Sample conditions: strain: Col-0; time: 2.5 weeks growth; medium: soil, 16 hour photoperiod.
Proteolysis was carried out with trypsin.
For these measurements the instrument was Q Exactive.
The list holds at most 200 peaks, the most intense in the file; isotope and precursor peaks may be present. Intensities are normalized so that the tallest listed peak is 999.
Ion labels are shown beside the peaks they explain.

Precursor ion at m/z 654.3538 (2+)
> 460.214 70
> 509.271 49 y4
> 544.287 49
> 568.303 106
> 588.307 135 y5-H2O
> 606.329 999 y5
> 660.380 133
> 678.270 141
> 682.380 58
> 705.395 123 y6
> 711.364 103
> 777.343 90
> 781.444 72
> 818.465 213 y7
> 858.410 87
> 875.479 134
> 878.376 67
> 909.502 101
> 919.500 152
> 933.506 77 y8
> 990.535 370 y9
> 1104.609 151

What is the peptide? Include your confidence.
FGLGDLVPFTNK
Confidence: 99%